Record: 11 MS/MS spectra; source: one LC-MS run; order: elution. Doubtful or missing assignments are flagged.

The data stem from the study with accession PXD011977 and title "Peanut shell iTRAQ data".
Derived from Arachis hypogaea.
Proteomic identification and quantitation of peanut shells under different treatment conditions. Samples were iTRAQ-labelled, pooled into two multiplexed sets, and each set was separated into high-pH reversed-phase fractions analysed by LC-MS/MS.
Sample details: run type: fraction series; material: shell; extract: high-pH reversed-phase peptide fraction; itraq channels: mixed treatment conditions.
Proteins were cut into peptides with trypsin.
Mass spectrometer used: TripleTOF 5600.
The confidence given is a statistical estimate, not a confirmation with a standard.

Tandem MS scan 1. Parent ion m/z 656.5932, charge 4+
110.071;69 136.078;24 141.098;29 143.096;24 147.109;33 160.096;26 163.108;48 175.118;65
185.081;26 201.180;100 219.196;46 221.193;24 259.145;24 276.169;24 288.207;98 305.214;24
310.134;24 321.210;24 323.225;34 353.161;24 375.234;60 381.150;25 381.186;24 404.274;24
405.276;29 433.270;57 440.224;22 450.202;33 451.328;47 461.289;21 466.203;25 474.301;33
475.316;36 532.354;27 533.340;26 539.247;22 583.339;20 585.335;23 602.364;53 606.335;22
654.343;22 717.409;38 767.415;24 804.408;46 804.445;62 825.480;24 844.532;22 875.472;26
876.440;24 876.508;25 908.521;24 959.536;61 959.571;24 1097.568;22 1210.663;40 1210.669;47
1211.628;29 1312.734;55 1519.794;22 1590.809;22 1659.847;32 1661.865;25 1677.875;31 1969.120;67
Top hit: [iTRAQ8plex]-QVVNVDHNPPDASAASN[Deamidated]QVVTR (prob. 0.95)
Marked peaks:
110.07  imm(H)
175.12  y1
959.54  b6
375.23  y3
433.27  b1
602.36  y5
804.41  y7
1210.66  b8
474.30  y4
1659.85  b13-18
1677.88  b13
405.28  a1
875.47  y8
466.20  int. NVDH
259.15  y2-17
276.17  y2
305.21  whole tag
585.34  y5-17
844.53  b5
539.25  int. PPDASA
1519.79  b11
654.34  b9^2+
1590.81  b12

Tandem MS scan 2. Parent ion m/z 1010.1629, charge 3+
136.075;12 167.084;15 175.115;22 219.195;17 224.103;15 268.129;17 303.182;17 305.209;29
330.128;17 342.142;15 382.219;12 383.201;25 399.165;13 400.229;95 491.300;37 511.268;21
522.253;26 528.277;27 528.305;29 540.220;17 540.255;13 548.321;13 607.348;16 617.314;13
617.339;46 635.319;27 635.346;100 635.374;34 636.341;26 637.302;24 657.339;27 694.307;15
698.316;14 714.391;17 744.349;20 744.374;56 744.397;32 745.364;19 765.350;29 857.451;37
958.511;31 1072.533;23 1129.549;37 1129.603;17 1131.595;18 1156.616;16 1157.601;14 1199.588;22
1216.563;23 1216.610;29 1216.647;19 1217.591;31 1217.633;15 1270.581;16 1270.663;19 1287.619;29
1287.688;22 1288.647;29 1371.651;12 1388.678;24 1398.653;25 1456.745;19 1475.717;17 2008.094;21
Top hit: [iTRAQ8plex]-WGSPPPTENGAGPSTASGNTISEQPQR at M+1 (prob. 0.70); [iTRAQ8plex]-WGSPPPTEN[Deamidated]GAGPSTASGNTISEQPQR (prob. 0.25)
Marked peaks (best match):
635.35  b3
400.23  y3
744.37  y6
617.34  b3-18
857.45  y7
491.30  b1
1129.55  y10
958.51  y8
1216.61  y11
1287.62  y12
657.34  y5
635.32  y12-18^2+
383.20  y3-17
1388.68  y13
1072.53  y9
1199.59  y11-17
511.27  y4-17
1270.66  b9
303.18  y2
1475.72  y14
714.39  b4-18
1270.58  y12-17
1156.62  b8
607.35  a3
548.32  b2
1371.65  y13-17

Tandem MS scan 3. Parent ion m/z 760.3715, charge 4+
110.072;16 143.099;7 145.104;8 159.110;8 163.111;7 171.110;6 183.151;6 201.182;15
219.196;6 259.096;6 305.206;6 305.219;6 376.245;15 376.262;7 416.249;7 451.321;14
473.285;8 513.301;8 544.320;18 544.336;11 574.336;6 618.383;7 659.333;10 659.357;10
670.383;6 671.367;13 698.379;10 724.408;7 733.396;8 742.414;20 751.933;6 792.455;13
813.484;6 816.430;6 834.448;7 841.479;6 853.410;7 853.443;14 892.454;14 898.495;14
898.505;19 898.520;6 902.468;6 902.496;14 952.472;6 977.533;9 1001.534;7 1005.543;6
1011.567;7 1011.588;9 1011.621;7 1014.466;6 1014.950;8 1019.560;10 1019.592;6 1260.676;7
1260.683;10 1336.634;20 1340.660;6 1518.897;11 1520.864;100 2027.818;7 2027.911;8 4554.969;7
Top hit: [iTRAQ8plex]-AHGTAVGLPTEDDMGNSEVGHN[Deamidated]ALGAGR (prob. 0.80)
Marked peaks:
742.41  b5
898.51  b7
544.32  y6
110.07  imm(H)
376.25  b1
853.44  y9
671.37  b4
659.36  y7
1011.59  b8
473.29  y5
513.30  b2
2027.91  y20
724.41  b5-18
841.48  b6
813.48  a6

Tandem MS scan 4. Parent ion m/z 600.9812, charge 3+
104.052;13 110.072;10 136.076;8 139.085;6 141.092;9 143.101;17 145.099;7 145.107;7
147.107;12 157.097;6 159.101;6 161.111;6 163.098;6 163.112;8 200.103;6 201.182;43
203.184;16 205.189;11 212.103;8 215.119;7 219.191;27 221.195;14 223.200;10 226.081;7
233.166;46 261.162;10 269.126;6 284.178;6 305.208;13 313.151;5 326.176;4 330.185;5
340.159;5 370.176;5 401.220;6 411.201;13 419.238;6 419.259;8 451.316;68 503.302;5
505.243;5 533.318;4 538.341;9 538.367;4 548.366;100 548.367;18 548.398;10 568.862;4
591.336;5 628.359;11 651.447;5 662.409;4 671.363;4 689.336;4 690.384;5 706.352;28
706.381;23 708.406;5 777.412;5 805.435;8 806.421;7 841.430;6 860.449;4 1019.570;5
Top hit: FIGTAGAASTMMNPK[iTRAQ8plex] (prob. 0.55)
Marked peaks:
451.32  y1
233.17  a2
548.37  y2
104.05  imm(M)
261.16  b2
401.22  b4-18
200.10  int. AGA
662.41  y3
671.36  b8-18

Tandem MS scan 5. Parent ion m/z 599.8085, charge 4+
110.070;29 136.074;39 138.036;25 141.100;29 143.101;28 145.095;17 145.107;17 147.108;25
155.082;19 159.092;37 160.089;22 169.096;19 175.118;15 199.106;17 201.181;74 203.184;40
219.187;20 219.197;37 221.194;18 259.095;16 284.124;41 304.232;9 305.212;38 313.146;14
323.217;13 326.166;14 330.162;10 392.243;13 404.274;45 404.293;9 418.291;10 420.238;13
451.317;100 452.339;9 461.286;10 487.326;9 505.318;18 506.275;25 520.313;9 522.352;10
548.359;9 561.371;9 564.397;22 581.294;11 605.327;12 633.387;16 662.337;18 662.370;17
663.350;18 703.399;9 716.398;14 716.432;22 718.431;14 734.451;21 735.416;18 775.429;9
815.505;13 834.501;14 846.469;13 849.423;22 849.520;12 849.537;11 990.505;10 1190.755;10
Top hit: [iTRAQ8plex]-SNLDDASAPADVSAIGSLETR at M+3 (prob. 0.85)
Marked peaks:
305.21  whole tag
849.42  b5
662.34  y6
175.12  y1
392.24  b1
846.47  y8
605.33  y5
775.43  y7

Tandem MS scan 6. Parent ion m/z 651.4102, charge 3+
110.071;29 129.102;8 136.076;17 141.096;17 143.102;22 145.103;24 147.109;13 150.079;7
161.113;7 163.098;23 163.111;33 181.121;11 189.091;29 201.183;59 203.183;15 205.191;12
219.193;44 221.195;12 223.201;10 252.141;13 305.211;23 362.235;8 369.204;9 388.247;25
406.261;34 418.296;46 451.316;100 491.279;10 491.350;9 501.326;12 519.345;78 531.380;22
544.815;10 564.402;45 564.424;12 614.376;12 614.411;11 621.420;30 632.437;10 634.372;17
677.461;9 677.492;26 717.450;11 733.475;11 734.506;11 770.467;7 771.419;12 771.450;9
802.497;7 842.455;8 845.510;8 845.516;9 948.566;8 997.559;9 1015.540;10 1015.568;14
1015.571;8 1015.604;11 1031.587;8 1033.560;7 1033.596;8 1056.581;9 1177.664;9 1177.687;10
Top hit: [iTRAQ8plex]-TIPTAGSTLALGIK[iTRAQ8plex] at M+1 (prob. 0.99)
Marked peaks:
451.32  y1
519.35  b2
564.40  y2
406.26  b1
621.42  y3
305.21  whole tag
501.33  b2-18
734.51  y4
717.45  b4
491.35  a2
1015.57  b8-18
845.51  b6
1033.60  b8
770.47  b5-18

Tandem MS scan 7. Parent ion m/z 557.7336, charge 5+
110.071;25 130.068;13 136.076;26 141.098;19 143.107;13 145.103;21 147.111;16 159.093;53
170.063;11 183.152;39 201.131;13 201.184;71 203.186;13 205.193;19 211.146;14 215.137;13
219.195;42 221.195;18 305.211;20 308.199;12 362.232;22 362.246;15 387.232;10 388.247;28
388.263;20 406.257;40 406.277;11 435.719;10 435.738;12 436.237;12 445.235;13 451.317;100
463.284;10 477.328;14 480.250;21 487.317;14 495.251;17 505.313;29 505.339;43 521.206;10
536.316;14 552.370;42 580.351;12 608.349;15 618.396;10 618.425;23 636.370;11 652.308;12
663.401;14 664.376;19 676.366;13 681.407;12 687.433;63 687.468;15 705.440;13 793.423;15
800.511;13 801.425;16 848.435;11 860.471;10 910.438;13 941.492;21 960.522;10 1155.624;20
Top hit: [iTRAQ8plex]-TVLSLPPIIN[Deamidated]GAHSAITLETK[iTRAQ8plex] (prob. 0.75)
Marked peaks:
451.32  y1
687.43  b4-18
505.34  b2
552.37  y2
406.26  b1
110.07  imm(H)
618.43  b3
305.21  whole tag
664.38  y3-17
477.33  a2
487.32  b2-18
663.40  y3-18
705.44  b4
800.51  b5-18
681.41  y3

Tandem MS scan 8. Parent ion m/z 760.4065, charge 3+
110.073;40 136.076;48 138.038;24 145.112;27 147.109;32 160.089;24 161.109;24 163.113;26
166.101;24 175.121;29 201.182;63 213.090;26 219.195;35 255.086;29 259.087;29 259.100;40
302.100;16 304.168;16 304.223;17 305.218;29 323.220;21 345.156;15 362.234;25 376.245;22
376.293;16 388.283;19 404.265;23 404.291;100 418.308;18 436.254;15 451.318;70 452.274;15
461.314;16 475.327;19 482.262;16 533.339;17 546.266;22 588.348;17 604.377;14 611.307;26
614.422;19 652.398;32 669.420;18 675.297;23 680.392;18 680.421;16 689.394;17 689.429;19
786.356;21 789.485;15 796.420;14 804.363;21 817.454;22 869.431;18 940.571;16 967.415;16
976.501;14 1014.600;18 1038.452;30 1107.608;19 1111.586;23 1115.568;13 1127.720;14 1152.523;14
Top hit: [iTRAQ8plex]-VPLVGDELIAYEEEQNR at M+1 (prob. 0.85)
Marked peaks:
404.29  b1
136.08  imm(Y)
1038.45  y8
175.12  y1
675.30  y5
546.27  y4
786.36  y6-18
804.36  y6
614.42  b3
1014.60  b7
967.42  y7
376.29  a1

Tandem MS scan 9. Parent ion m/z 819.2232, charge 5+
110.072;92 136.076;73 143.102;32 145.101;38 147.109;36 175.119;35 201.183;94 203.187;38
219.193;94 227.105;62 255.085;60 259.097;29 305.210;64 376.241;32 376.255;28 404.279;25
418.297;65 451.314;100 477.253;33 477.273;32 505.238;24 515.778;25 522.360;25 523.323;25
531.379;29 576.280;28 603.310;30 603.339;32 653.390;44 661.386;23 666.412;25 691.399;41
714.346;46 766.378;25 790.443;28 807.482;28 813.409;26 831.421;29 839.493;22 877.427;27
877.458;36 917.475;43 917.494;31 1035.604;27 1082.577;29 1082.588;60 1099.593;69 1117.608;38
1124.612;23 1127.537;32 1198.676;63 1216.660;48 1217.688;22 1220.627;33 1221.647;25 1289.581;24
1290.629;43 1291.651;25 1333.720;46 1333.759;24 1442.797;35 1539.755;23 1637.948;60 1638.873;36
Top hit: [iTRAQ8plex]-GDTLN[Deamidated]ASYYHLVNPLNNTAFGAEVTHSFSTNK[iTRAQ8plex] (prob. 0.80)
Marked peaks:
451.31  y1
110.07  imm(H)
136.08  imm(Y)
714.35  b10^2+
1290.63  b9
691.40  b4
877.46  b6
477.25  b2
1127.54  b8
877.43  b13^2+
666.41  y3
1124.61  y7

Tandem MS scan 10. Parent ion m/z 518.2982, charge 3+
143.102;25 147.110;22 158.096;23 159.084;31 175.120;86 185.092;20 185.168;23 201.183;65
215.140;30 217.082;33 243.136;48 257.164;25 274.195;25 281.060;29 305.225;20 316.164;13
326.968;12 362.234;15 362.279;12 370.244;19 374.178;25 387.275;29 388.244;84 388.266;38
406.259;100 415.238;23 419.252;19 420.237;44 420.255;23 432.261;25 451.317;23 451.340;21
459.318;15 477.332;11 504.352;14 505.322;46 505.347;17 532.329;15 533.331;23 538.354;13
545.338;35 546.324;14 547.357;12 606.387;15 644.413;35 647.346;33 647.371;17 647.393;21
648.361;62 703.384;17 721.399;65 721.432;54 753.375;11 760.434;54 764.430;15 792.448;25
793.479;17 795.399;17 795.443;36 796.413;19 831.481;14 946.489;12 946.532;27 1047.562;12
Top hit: [iTRAQ8plex]-TVTDALEMLVR at M+1 (prob. 0.99)
Marked peaks:
406.26  b1
175.12  y1
721.40  b4
760.43  y6
505.32  b2
647.35  y5
387.28  y3
257.16  y2-17
374.18  int. LEM
792.45  b5
370.24  y3-17
703.38  b4-18
606.39  b3
831.48  y7
946.49  y8
1047.56  y9
477.33  a2

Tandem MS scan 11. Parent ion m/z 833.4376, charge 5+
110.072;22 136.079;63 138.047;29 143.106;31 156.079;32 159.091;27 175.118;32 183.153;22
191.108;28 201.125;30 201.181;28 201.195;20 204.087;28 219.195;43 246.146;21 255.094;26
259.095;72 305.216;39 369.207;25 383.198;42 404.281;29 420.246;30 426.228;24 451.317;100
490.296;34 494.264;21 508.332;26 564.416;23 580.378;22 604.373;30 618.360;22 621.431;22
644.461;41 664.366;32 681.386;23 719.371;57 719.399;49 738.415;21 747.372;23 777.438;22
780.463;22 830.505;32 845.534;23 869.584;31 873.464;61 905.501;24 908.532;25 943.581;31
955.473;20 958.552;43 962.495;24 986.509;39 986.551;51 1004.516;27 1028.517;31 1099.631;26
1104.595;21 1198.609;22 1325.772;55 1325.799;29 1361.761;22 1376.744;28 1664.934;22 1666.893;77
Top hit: [iTRAQ8plex]-DALDPGLIFDAGYNDYLGFLC[Carbamidomethyl]TTPGIDIHEIK[iTRAQ8plex] at M+1 (prob. 0.80); [iTRAQ8plex]-DALDPGLIFDAGYN[Deamidated]DYLGFLC[Carbamidomethyl]TTPGIDIHEIK[iTRAQ8plex] (prob. 0.10)
Marked peaks (best match):
451.32  y1
873.46  b6
1325.77  y9
986.55  b7
719.40  b4
958.55  a7
305.22  whole tag
830.51  y4
943.58  y5
420.25  b1
604.37  b3
1099.63  b8
1198.61  y18^2+
110.07  imm(H)